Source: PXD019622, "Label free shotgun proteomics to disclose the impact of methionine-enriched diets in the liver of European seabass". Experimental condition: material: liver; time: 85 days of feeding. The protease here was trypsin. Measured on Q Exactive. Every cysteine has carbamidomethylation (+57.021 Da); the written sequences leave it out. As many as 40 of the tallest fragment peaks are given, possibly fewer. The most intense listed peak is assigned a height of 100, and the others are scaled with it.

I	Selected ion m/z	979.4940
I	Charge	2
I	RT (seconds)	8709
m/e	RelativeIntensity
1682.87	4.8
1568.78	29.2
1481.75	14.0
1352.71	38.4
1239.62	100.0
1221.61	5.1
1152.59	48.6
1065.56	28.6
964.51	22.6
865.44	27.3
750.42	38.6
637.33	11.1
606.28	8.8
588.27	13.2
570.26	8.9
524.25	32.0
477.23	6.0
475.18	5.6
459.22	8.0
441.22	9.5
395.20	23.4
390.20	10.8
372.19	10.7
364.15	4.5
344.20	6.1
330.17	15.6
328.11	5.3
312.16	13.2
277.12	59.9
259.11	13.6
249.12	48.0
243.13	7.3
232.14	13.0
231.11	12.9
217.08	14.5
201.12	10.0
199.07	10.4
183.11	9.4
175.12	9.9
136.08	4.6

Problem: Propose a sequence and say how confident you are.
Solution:
#1 EFISELSSTVDLIEYGR [firm, 99%]

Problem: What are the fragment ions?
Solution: 136.08 imm Y, 175.12 y1, 183.11 int IS-H2O, 199.07 int SE-H2O, 201.12 int IS, 217.08 int SE, 232.14 y2, 243.13 int EL, 249.12 a2, 259.11 b2-H2O, 277.12 b2, 312.16 int ISE-H2O, 330.17 int ISE, 372.19 b3-H2O, 390.20 b3, 395.20 y3, 459.22 b4-H2O, 477.23 b4, 524.25 y4, 588.27 b5-H2O, 606.28 b5, 637.33 y5, 750.42 y6, 865.44 y7, 964.51 y8, 1065.56 y9, 1152.59 y10, 1221.61 y11-H2O, 1239.62 y11, 1352.71 y12, 1481.75 y13, 1568.78 y14

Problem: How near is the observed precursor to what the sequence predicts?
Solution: With a calculated m/z of 979.4913, the error comes to +2.8 ppm.

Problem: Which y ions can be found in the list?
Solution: y1, y2, y3, y4, y5, y6, y7, y8, y9, y10, y11, y12, y13 and y14.